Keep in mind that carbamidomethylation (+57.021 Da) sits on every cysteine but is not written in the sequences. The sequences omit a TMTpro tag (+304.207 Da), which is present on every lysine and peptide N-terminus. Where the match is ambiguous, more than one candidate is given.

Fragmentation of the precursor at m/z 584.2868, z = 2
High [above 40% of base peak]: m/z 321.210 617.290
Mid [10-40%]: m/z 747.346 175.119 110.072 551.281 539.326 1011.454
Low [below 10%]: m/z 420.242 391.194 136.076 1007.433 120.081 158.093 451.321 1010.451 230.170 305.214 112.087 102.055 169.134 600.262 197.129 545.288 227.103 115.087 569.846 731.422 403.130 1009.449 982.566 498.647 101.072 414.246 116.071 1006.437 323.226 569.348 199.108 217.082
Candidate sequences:
1. MDPESER [85%]
2. something unlisted [15%]
Mods: only the fixed ones; Chemical formula: C41[13C]7H79N11[15N]2O18S; Precursor error: +2.4 ppm; Share of listed intensity explained: 35%; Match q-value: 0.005; Measured neutral mass: 1166.559 Da
Peak labels:
175.119,y1
391.194,y3
617.290,y5
551.281,b2
158.093,y1-NH3
600.262,y5-NH3
102.055,imm(E)
112.087,imm(R-NH3)
305.214,intact tag

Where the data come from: Sampled organism(s): Homo sapiens. Recorded for this sample: strain: PC3; fraction: 17. Protease used: trypsin. Instrument: Q Exactive (fragmentation by HCD).